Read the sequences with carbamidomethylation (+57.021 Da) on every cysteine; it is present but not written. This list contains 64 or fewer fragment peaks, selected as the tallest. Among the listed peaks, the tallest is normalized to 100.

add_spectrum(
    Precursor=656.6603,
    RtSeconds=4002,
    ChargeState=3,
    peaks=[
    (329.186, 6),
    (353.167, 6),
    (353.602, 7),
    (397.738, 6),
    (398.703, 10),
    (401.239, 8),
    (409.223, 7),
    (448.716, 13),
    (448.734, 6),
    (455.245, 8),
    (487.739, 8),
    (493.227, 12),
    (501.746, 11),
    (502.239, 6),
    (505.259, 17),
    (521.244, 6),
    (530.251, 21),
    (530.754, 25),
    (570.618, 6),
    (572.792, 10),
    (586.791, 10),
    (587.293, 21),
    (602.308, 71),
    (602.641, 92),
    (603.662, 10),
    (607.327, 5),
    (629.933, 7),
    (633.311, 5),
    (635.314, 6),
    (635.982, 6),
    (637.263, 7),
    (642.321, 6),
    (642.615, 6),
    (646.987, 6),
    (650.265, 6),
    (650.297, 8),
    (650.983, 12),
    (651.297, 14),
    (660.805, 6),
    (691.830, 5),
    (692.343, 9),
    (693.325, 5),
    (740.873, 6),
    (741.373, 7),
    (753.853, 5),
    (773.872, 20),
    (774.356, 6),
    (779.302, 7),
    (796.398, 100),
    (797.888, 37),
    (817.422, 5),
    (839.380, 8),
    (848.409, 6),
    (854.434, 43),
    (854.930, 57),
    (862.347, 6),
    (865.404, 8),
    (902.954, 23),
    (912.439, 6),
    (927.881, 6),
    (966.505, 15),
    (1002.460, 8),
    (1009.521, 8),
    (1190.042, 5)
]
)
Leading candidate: YPLNFETHGIPNYFQK (confidence 0.99)
Mods: none
Calculated mass: 1966.9577 Da
Share of listed intensity explained: 70%
Cleavages seen: 11 of 15
Stretches of unproven order: E6-T7, P11-N12, F14-K16
Explained peaks: 796.40 = y6 | 398.70 = y6^2 | 455.25 = y7^2 | 966.51 = y8 | 740.87 = y12^2 | 797.89 = y13^2 | 854.43 = y14^2 | 902.95 = y15^2 | 602.31 = y15^3 | 635.31 = b5 | 865.40 = b7 | 1002.46 = b8 | 501.75 = b8^2 | 530.25 = b9^2 | 586.79 = b10^2 | 692.34 = b12^2 | 773.87 = b13^2 | 493.23 = b8-NH3^2 | 521.24 = b9-H2O^2 | 607.33 = a5 | 650.98 = prec-NH3^3 | 409.22 = int(THGI) | 650.30 = int(PNYFQ) | 530.75 = b9^2 M+1 | 602.64 = y15^3 M+1 | 741.37 = y12^2 M+1 | 854.93 = y14^2 M+1

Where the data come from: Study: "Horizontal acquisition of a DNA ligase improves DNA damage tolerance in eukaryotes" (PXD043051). The origin of the sample is Adineta vaga. Recorded for this sample: material: whole animal soluble protein extract. Protein digestion was performed with trypsin. The instrument used was timsTOF Pro.